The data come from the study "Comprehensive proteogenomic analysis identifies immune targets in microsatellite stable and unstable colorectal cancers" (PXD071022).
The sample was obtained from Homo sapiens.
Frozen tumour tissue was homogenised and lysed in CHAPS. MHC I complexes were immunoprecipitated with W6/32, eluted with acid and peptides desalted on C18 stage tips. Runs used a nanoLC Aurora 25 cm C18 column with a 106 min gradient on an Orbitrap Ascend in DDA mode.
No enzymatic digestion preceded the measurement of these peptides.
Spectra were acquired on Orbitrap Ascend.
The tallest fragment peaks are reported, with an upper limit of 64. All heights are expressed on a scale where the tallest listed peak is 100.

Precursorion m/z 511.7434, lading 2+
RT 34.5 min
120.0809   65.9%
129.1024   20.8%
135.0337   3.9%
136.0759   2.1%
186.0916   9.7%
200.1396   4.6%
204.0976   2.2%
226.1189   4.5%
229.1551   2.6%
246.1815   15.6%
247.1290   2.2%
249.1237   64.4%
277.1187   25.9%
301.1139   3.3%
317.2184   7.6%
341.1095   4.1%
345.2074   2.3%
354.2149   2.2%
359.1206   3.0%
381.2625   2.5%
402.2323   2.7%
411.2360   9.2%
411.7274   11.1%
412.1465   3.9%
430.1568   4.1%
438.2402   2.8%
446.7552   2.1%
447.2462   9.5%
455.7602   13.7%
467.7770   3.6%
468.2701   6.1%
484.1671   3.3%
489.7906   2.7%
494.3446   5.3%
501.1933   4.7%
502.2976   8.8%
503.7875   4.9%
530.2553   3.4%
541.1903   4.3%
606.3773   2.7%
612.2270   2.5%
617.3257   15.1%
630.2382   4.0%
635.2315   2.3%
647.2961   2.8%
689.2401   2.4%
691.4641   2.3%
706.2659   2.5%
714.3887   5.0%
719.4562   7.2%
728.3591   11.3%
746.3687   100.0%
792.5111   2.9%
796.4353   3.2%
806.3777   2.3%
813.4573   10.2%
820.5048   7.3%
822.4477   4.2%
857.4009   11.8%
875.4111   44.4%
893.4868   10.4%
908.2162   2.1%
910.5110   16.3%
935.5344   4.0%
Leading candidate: FEEDNAAKV, probability 99%
Modifications: none | Chemical formula: C44H67N11O17 | Monoisotopic mass: 1021.4716 Da | Mass error: +0.6 ppm | Intensity explained: 63% | Bond coverage: 7 of 8 | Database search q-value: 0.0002 | From protein: Pre-mRNA-splicing factor ATP-dependent RNA helicase PRP16 (DHX38, Q92620) | Residues: 397-405 | Species: Homo sapiens | Measured neutral mass: 1021.472 Da | Residues the ladder does not order: K8-V9
Fragment annotation: 246.1815 y2 | 317.2184 y3 | 502.2976 y5 | 617.3257 y6 | 746.3687 y7 | 875.4111 y8 | 277.1187 b2 | 635.2315 b5 | 706.2659 b6 | 229.1551 y2-NH3 | 728.3591 y7-H2O | 857.4009 y8-H2O | 689.2401 b6-NH3 | 249.1237 a2 | 200.1396 int(AK) | 301.1139 int(DNA) | 341.1095 int(EDN-H2O) | 359.1206 int(EDN) | 430.1568 int(EDNA) | 120.0809 F immonium